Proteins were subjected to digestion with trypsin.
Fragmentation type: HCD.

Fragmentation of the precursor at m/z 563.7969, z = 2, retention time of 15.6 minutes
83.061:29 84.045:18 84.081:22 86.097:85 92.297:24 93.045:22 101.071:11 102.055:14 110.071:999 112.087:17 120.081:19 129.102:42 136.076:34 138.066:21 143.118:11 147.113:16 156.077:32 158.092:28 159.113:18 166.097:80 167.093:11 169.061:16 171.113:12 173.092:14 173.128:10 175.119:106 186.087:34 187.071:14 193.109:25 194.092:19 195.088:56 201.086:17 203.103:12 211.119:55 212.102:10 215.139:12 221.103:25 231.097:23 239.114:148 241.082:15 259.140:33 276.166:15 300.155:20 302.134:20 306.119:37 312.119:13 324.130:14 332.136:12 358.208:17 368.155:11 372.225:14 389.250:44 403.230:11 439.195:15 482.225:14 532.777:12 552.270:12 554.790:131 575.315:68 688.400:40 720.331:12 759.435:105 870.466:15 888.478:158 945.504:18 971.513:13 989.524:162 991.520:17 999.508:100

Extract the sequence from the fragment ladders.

With a charge of 2+, the precursor at m/z 563.7969 amounts to 1125.579 Da as a neutral molecule.

The y ions, taken from the C-terminus, build up from water plus a proton (19.018):
y1 175.119: +156.101 = R
y2 276.166: +101.047 = T
y3 389.250: +113.084 = L/I
y 575.315: +186.065 = perhaps W, or A + D, or E + G (order unknown)
y 688.400: +113.085 = L/I
y 759.435: +71.035 = A
y 888.478: +129.043 = E
y 989.524: +101.046 = T
The gap from the last y ion to the whole peptide (MH+) is 137.06, which corresponds to H

b series from the N-terminal end, starting value H+ (1.007):
b2 239.114: +238.107 = perhaps H + T (order unknown)
b3 368.155: +129.041 = E
b4 439.195: +71.040 = A

These steps get as far as HTEAL[186.065]LTR, leaving the gaps open. L = Leu or Ile.

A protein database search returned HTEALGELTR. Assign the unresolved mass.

186.065 = GE (calculated 186.064)
Whole peptide: calculated 1125.578 Da, measured 1125.579.

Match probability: 0.99
Annotated peaks: 175.119 is y1 | 276.166 is y2 | 389.250 is y3 | 575.315 is y5 | 688.400 is y6 | 759.435 is y7 | 888.478 is y8 | 989.524 is y9 | 239.114 is b2 | 368.155 is b3 | 439.195 is b4 | 158.092 is y1-NH3 | 259.140 is y2-NH3 | 372.225 is y3-NH3 | 870.466 is y8-H2O | 971.513 is y9-H2O | 221.103 is b2-H2O | 720.331 is b7-H2O | 211.119 is a2 | 554.790 is p-H2O²⁺ | 143.118 is LG-CO internal | 169.061 is GE-H2O internal | 171.113 is LG internal | 173.092 is EA-CO internal | 187.071 is GE internal | 201.086 is EA internal | 203.103 is TE-CO internal | 215.139 is LT internal | 231.097 is TE internal | 300.155 is LGE internal | 302.134 is TEA internal | 84.045 is imm E-H2O | 86.097 is imm L/I | 102.055 is imm E | 110.071 is imm H | 112.087 is imm R-NH3